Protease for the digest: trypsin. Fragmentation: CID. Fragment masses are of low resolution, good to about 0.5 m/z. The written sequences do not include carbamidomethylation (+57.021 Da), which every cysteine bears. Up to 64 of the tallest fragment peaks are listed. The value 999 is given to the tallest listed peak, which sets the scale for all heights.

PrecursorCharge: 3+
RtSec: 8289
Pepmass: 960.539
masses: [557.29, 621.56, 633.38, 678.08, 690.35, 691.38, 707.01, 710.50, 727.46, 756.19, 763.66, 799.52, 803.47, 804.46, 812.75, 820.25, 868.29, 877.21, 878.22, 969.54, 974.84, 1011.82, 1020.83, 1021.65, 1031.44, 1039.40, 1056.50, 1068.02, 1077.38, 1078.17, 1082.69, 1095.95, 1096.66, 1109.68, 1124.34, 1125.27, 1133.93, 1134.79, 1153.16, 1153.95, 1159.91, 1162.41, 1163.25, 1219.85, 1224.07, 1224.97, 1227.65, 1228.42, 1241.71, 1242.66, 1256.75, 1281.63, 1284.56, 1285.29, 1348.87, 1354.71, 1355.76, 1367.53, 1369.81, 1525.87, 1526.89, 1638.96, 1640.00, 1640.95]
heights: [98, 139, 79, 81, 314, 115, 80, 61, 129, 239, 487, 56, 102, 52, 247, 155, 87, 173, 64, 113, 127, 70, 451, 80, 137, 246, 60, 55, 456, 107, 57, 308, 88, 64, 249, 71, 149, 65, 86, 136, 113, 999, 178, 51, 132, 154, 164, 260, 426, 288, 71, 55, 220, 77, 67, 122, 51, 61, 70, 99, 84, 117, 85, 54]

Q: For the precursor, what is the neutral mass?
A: 2878.595 Da, from (m/z − 1.00728) × 3.

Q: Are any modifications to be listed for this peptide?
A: No.

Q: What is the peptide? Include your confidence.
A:
#1 ALQLMGILESAELRLPLVELGAENTAK	99%

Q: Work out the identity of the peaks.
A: 633.38: y6, 690.35: y7, 803.47: y8, 1031.44: y10, 1241.71: y12, 621.56: y12(2+), 1354.71: y13, 678.08: y13(2+), 756.19: y14(2+), 812.75: y15(2+), 877.21: y16(2+), 1020.83: y19(2+), 1077.38: y20(2+), 1133.93: y21(2+), 1162.41: y22(2+), 1227.65: y23(2+), 1284.56: y24(2+), 557.29: b5, 727.46: b7, 969.54: b9, 1056.50: b10, 1256.75: b12, 1369.81: b13, 1525.87: b14, 763.66: b14(2+), 1638.96: b15, 820.25: b15(2+), 974.84: b18(2+), 1039.40: b19(2+), 1095.95: b20(2+), 1124.34: b21(2+), 1159.91: b22(2+), 1224.07: b23(2+), 1367.53: b26(2+), 1068.02: y20-18(2+), 1153.16: y22-18(2+), 710.50: b7-17, 1109.68: b11-18, 691.38: y7+i, 804.46: y8+i, 1242.66: y12+i, 1355.76: y13+i, 1526.89: b14+i, 1640.00: b15+i

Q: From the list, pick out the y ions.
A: y6, y7, y8, y10, y12, y13, y14, y15, y16, y19, y20, y21, y22, y23 and y24.

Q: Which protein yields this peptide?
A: 4-hydroxy-tetrahydrodipicolinate synthase (dapA, Q6MRM9, Bdellovibrio bacteriovorus), residues 256 to 282.

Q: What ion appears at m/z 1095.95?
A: m/z 1095.95, ion b20(2+), the first 20 residues (ALQLMGILESAELRLPLVEL), charge 2+.

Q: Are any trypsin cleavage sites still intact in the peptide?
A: The missed-cleavage count is 1, with no cut after R14.